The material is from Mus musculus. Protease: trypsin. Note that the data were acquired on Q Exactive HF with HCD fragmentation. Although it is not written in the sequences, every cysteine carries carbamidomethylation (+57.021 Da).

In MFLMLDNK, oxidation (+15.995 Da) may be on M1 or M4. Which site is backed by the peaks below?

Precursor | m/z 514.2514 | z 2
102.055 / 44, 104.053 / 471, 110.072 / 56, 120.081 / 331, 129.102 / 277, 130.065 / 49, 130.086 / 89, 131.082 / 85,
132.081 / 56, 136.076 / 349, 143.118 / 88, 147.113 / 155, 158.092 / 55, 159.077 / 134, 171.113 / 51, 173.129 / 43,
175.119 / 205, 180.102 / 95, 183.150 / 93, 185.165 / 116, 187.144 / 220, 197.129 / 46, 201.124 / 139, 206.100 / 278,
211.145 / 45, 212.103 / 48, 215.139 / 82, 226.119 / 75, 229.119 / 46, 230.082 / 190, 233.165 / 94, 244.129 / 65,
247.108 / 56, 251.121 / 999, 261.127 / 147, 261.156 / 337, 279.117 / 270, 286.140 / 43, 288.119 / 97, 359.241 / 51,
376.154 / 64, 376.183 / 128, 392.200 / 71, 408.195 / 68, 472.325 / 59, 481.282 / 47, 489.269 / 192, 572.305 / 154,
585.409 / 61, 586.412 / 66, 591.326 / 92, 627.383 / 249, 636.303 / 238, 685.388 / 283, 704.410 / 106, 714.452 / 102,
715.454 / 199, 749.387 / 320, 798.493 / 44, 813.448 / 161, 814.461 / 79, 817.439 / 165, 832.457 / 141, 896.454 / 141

What is seen for b2 at 279.117, y5 at 636.303 and y6 at 749.387 fits M4 and does not fit M1. The modification sits at M4, so the peptide is MFLM[Oxidation]LDNK.

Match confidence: very high, 99%
Identified fragments:
  147.113 y1
  261.156 y2
  376.183 y3
  489.269 y4
  636.303 y5
  749.387 y6
  896.454 y7
  279.117 b2
  392.200 b3
  129.102 y1-H2O
  130.086 y1-NH3
  244.129 y2-NH3
  572.305 y5-CH4SO
  685.388 y6-CH4SO
  832.457 y7-CH4SO
  251.121 a2
  201.124 int(LD-CO)
  229.119 int(LD)
  261.127 int(LM[Oxidation])
  376.154 int(M[Oxidation]LD)
  408.195 int(FLM[Oxidation])
  104.053 immonium M
  120.081 immonium F